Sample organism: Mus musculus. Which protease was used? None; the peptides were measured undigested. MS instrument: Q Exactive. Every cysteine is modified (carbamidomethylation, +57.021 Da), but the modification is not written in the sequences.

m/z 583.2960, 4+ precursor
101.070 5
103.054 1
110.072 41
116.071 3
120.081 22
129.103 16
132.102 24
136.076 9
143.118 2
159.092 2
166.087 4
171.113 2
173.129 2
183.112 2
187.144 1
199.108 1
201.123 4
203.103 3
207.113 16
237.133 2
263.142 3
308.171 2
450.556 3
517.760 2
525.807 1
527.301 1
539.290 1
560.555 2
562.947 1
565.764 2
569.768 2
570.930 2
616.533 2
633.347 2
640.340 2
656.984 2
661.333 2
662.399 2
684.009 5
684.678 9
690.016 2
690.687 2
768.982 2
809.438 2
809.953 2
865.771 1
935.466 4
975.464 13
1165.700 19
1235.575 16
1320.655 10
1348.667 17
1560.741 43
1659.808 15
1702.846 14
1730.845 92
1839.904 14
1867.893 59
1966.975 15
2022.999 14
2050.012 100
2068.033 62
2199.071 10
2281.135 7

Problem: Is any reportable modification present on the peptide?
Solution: No modifications to list.

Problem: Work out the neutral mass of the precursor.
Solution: Take the m/z, subtract 1.00728, multiply what remains by 4, and you get 2329.155 Da.

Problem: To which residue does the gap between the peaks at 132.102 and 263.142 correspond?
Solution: The spacing of 131.040 matches methionine (M), whose residue mass is 131.040.

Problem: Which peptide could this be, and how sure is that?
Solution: PTYADRRDYPLPDVAHVTML (confidence 99%)

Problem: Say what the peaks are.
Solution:
imm. H 110.072
y1 132.102
imm. Y 136.076
a2 171.113
internal-VT-CO 173.129
internal-VT-H2O 183.112
b2 199.108
internal-VT 201.123
internal-HV 237.133
y2 263.142
internal-VAH 308.171
y10-H2O^2 539.290
b9^2 569.768
b18^3 690.016
b8 975.464
b10 1235.575
b11 1348.667
b13 1560.741
b14 1659.808
a15 1702.846
b15 1730.845
a16 1839.904
b16 1867.893
b17 1966.975
b18-H2O 2050.012
b18 2068.033
b19 2199.071